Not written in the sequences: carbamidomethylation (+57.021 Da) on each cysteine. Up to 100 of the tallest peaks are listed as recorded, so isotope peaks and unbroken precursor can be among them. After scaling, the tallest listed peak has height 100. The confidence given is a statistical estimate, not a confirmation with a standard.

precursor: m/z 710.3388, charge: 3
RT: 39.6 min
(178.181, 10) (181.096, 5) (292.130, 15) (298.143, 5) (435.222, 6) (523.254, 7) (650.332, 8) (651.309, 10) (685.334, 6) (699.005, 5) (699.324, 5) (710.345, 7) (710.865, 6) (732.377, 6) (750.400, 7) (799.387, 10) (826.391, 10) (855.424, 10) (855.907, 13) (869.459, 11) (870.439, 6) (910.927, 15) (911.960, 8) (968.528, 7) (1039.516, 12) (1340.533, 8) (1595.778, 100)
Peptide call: YQQNPEACVAVHCVAGLGR (0.90)
Modified residues: only the fixed ones; Mass error: +0.2 ppm; Explained intensity: 57%; Cleavages seen: 7 of 18; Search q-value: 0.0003; From protein: PRL-1 phosphatase (PRL-1, O61722); Measured neutral mass: 2127.995 Da; Residues the ladder does not order: Y1-Q2, P5-E6, A7-A10, C13-R19
Peak assignments:
292.130 b2
435.222 y8++
685.334 y13++
699.324 b12++
732.377 y7
855.424 y16++
869.459 y8
910.927 y17-NH3++
968.528 y9
1595.778 y15

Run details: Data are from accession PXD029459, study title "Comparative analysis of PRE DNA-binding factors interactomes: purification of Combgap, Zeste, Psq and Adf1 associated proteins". Species: Drosophila melanogaster. S2 nuclear extract immunoprecipitated with antibody-coupled protein A Sepharose, SDS elution, TCA precipitation, SDC reduction/alkylation, trypsin digestion, SDB-RPS StageTip cleanup; nanoLC C18 reverse phase, Orbitrap Fusion Lumos, DDA with HCD. Recorded for this sample: strain: S2 cells; material: nuclear extract; extract: immunoprecipitation eluate. Digest: trypsin. The instrument in this experiment was Orbitrap Fusion Lumos.